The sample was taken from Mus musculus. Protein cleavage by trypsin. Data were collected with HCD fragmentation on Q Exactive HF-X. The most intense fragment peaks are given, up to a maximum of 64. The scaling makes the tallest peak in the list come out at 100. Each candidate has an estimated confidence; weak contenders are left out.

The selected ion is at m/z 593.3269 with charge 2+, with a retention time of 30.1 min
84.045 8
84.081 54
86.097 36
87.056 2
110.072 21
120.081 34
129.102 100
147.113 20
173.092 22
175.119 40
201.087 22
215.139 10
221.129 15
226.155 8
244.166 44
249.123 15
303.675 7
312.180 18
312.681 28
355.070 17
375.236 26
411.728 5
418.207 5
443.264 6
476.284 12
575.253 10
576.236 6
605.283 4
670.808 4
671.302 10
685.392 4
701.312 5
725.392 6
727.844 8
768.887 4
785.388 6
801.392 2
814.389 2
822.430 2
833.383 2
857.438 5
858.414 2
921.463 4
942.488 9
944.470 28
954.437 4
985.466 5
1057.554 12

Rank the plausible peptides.
KLSGDLEAGAPK (very strong, 99%)

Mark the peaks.
84.05,Imm-E-H2O
84.08,Imm-K-NH3
86.10,Imm-L/I
129.10,y1-H2O
147.11,y1
226.16,y2-H2O
244.17,y2
443.26,y5
685.39,y7
857.44,y9
942.49,b10
944.47,y10
1057.55,y11

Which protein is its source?
Treacle protein (Tcof1, O08784), residues 1189 to 1200.